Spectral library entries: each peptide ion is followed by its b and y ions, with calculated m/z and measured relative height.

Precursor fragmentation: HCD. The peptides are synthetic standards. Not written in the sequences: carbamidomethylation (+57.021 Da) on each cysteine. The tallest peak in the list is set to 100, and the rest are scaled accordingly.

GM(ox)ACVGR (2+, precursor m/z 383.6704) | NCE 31
175.119 29 y1
205.064 100 b2
232.140 60 y2
276.101 21 b3
281.642 1 y5²⁺
331.209 74 y3
436.132 1 b4
491.239 1 y4
592.222 3 b6
709.312 1 y6

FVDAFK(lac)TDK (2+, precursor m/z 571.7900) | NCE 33
147.113 20 y1
247.144 14 b2
262.140 4 y2
362.171 12 b3
363.187 21 y3
563.304 24 y4
710.372 17 y5
781.409 21 y6
896.436 100 y7
995.504 14 y8

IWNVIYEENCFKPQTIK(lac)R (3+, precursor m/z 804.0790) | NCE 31
175.119 25 y1
300.171 61 b2
375.235 6 y2
407.743 1 y6²⁺
414.214 53 b3
471.790 3 y7²⁺
488.319 7 y3
513.282 18 b4
545.324 1 y8²⁺
626.366 3 b5
717.425 3 y5
789.429 2 b6
814.478 100 y6
892.935 2 y13²⁺
918.472 1 b7
942.573 8 y7
1056.033 2 y16²⁺
1089.641 6 y8
1149.073 1 y17²⁺
1161.557 2 b9
1468.657 1 b11

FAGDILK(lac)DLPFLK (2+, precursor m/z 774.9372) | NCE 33
147.113 36 y1
219.113 45 b2
260.197 23 y2
276.134 21 b3
391.161 55 b4
407.265 8 y3
504.245 18 b5
504.318 100 y4
617.402 46 y5
701.403 11 y12²⁺
732.429 31 y6
932.545 51 y7
1045.629 68 y8
1158.713 13 y9
1273.740 8 y10
1330.762 20 y11

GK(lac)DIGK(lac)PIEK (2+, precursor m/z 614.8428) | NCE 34
147.113 16 y1
258.145 52 b2
276.155 17 y2
373.172 60 b3
389.239 4 y3
486.256 9 b4
486.292 100 y4
686.408 8 y5
743.430 43 y6
856.514 25 y7
971.541 58 y8

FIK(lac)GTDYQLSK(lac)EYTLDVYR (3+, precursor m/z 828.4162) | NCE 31
175.119 55 y1
261.160 22 b2
310.176 3 b5²⁺
338.182 29 y2
437.251 52 y3
449.221 31 b7²⁺
461.276 37 b3
518.297 10 b4
552.278 56 y4
569.793 3 b9²⁺
613.309 6 b10²⁺
629.819 12 y9²⁺
665.362 41 y5
673.335 4 y10²⁺
713.367 4 b11²⁺
734.372 39 b6
766.409 46 y6
875.438 2 y13²⁺
897.435 12 b7
929.473 66 y7
966.485 60 b15²⁺
1025.494 27 b8
1058.515 100 y8
1138.578 18 b9
1225.610 4 b10
1258.631 15 y9
1345.663 20 y10
1425.726 1 b11
1458.747 16 y11
1586.806 3 y12

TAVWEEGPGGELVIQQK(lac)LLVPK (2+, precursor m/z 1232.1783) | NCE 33
147.113 38 y1
173.092 36 b2
244.166 100 y2
272.160 37 b3
343.234 31 y3
458.240 17 b4
587.282 14 b5
1138.719 20 y9

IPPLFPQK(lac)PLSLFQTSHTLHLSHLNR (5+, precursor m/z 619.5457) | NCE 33
175.119 7 y1
211.144 57 b2
289.162 5 y2
308.197 9 b3
370.214 3 y6²⁺
402.246 9 y3
421.281 7 b4
438.744 10 y7²⁺
495.286 2 y8²⁺
497.292 7 b8²⁺
515.274 3 y13³⁺
539.305 12 y4
545.809 5 y9²⁺
545.818 5 b9²⁺
564.297 16 y14³⁺
568.349 70 b5
601.992 7 y15³⁺
614.339 14 y10²⁺
626.337 36 y5
631.003 18 y16³⁺
657.855 21 y11²⁺
665.402 6 b6
668.697 9 y17³⁺
668.703 9 b17³⁺
701.048 61 y18³⁺
702.386 4 b18³⁺
708.379 44 y12²⁺
739.421 27 y6
767.754 8 y19³⁺
772.408 30 y13²⁺
793.461 28 b7
842.791 2 y21³⁺
845.942 72 y14²⁺
876.480 26 y7
902.484 21 y15²⁺
946.000 100 y16²⁺
989.564 14 y8
993.577 16 b8
1002.542 31 y17²⁺
1002.551 31 b17²⁺
1051.069 16 y18²⁺
1090.612 16 y9
1090.630 16 b9
1227.671 6 y10
1314.703 5 y11
1415.750 7 y12

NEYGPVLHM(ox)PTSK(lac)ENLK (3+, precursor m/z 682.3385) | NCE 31
147.113 100 y1
244.093 83 b2
260.197 71 y2
374.240 13 y3
407.156 5 b3
636.816 12 y10²⁺
660.299 14 b6
693.358 11 y11²⁺
703.398 5 y5
742.893 8 y12²⁺
790.430 11 y6
791.419 10 y13²⁺
819.930 29 y14²⁺
891.478 1 y7
901.461 27 y15²⁺
988.531 60 y8
1135.566 11 y9
1272.625 5 y10